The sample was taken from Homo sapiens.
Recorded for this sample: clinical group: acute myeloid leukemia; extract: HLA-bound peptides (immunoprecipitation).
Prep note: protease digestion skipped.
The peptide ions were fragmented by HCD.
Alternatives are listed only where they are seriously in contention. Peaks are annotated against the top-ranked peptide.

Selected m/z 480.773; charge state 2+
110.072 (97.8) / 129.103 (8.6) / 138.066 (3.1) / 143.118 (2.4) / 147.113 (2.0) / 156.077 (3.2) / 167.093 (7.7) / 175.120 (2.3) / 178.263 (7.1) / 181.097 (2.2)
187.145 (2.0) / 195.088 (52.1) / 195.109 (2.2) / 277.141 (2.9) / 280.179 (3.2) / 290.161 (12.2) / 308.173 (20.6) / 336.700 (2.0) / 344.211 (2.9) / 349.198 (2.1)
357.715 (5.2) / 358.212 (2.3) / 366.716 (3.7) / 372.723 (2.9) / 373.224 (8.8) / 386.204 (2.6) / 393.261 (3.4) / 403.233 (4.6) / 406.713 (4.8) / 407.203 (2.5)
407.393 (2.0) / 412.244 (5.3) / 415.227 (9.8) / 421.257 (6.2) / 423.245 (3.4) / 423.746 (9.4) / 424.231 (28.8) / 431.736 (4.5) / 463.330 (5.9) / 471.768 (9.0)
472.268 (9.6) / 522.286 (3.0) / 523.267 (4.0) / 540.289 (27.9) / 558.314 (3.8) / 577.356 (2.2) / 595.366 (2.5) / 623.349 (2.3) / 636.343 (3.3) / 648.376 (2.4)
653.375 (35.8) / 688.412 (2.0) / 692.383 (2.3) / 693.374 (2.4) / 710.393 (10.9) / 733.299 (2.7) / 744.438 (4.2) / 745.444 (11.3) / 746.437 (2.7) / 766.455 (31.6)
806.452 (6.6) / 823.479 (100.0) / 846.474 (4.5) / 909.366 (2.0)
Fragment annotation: immonium H = 110.072; a2 = 167.093; b2 = 195.088; a3 = 280.179; b3-H2O = 290.161; b3 = 308.173; b6-NH3++ = 349.198; b6++ = 357.715; y3-NH3 = 386.204; a4 = 393.261; y3 = 403.233; b7-NH3++ = 406.713; y7++ = 412.244; b7++ = 415.227; b4 = 421.257; precursor-H2O++ = 471.768; precursor-H2O++ isotope = 472.268; y4-NH3 = 523.267; y4 = 540.289; b5 = 558.314; y5-NH3 = 636.343; y5 = 653.375; y6 = 766.455; y7-NH3 = 806.452; y7 = 823.479
First choice: HGIIHRDL (confidence 0.65) / HGILHRDL (confidence 0.35)
The sequence fits with Ile and with Leu.